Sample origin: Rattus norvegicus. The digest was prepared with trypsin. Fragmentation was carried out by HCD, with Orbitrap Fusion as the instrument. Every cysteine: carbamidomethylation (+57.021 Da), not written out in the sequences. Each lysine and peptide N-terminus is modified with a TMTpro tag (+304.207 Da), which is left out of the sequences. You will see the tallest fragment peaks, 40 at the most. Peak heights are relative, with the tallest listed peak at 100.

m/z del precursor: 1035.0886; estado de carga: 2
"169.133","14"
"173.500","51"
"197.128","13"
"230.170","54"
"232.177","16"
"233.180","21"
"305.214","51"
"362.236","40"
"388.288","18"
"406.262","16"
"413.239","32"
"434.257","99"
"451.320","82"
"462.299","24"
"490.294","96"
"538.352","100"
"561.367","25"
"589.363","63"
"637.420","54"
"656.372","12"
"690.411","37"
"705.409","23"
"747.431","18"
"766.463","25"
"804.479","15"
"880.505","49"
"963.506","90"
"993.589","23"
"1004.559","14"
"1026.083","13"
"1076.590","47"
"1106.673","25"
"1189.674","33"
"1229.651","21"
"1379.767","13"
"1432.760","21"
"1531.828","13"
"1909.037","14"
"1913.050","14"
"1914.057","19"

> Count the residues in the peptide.
Length: 14 residues.

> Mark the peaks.
305.214  tag ion
362.236  b(1)
451.320  y(1)
462.299  a(2)
490.294  b(2)
538.352  y(2)
561.367  a(3)
589.363  b(3)
637.420  y(3)
690.411  b(4)
747.431  b(5)
766.463  y(4)
880.505  y(5)
963.506  b(7)
993.589  y(6)
1026.083  p-H2O++
1076.590  b(8)
1106.673  y(7)
1189.674  b(9)
1379.767  y(10)
1432.760  b(11)
1531.828  b(12)

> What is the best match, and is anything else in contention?
GQVTGTDLINEVSK, probability 99%

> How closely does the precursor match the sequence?
m/z (calc) = 1035.0903; error = -1.7 ppm.

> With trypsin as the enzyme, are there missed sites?
No missed cleavages.

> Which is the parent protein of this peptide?
Sterol-4-alpha-carboxylate 3-dehydrogenase, decarboxylating (Nsdhl, Q5PPL3), residues 12 to 25.

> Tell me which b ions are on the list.
b1, b2, b3, b4, b5, b7, b8, b9, b11 and b12.